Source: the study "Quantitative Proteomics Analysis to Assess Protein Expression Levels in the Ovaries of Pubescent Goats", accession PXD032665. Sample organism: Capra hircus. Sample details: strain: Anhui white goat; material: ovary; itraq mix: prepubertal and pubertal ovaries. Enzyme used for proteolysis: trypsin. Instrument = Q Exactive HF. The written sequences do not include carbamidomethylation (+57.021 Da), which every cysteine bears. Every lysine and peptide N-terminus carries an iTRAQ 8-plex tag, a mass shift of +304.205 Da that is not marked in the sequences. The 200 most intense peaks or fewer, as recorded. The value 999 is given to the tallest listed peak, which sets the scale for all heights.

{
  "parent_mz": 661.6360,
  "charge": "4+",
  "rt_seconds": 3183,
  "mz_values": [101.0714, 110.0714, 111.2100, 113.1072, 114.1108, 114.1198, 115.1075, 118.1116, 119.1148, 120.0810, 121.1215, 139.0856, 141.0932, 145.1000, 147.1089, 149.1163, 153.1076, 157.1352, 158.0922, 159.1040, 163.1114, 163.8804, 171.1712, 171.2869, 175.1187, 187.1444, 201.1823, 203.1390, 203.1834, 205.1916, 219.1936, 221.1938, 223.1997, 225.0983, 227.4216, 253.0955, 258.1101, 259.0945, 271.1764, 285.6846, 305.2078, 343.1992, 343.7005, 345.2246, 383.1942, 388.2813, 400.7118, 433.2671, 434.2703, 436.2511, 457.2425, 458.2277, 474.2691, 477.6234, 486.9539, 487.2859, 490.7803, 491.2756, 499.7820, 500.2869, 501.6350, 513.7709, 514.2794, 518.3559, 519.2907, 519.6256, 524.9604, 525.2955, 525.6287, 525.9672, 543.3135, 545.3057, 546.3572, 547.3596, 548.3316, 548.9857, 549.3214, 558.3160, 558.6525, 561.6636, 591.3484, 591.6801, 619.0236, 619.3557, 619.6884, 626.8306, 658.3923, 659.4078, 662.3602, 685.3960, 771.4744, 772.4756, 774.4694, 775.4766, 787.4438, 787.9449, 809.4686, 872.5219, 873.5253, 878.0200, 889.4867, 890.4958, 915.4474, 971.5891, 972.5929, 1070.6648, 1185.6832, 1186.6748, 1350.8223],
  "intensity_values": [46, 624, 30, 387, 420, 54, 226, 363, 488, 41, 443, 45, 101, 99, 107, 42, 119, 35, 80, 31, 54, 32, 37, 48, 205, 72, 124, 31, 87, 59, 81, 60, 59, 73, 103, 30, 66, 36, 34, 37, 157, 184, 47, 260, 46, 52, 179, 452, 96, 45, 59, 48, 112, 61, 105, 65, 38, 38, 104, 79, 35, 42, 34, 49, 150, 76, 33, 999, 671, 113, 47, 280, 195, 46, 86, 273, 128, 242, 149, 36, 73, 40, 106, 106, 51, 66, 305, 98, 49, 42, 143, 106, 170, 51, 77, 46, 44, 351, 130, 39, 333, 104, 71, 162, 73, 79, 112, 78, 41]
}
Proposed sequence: QLLDDHKDVVTLLAEGLR
Estimated probability: 0.99
Molecular formula: C103[13C]14H199N31[15N]2O35 | Monoisotopic mass: 2642.5217 Da | Error: -2.6 ppm | Bonds covered: 15 of 17 | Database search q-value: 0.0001 | From protein: Protein-serine/threonine kinase (BCKDK, A0A452FNX1) | Residues: 157-174 | Measured neutral mass: 2642.515 Da | Residues the ladder does not order: L3-D4, G16-L17
Fragment matches: [(175.1187, "y1"), (345.2246, "y3"), (474.2691, "y4"), (545.3057, "y5"), (658.3923, "y6"), (771.4744, "y7"), (872.5219, "y8"), (971.5891, "y9"), (1070.6648, "y10"), (1185.6832, "y11"), (878.0200, "y13^2+"), (433.2671, "b1"), (546.3572, "b2"), (774.4694, "b4"), (889.4867, "b5"), (513.7709, "b6^2+"), (486.9539, "b7^3+"), (787.4438, "b8^2+"), (525.2955, "b8^3+"), (558.3160, "b9^3+"), (591.3484, "b10^3+"), (158.0922, "y1-NH3"), (271.1764, "y2-NH3"), (457.2425, "y4-NH3"), (518.3559, "a2"), (225.0983, "int. DH-CO"), (253.0955, "int. DH"), (258.1101, "int. AEG"), (548.3316, "int. KD"), (685.3960, "int. DHK"), (101.0714, "Q immonium"), (110.0714, "H immonium"), (113.1072, "reporter ion"), (114.1108, "reporter ion"), (114.1198, "reporter ion"), (115.1075, "reporter ion"), (118.1116, "reporter ion"), (119.1148, "reporter ion"), (121.1215, "reporter ion"), (434.2703, "b1 isotope"), (487.2859, "b7^3+ isotope"), (525.6287, "b8^3+ isotope"), (525.9672, "b8^3+ 2nd isotope"), (547.3596, "b2 isotope"), (558.6525, "b9^3+ isotope"), (591.6801, "b10^3+ isotope"), (772.4756, "y7 isotope"), (775.4766, "b4 isotope"), (787.9449, "b8^2+ isotope"), (873.5253, "y8 isotope"), (890.4958, "b5 isotope"), (972.5929, "y9 isotope")]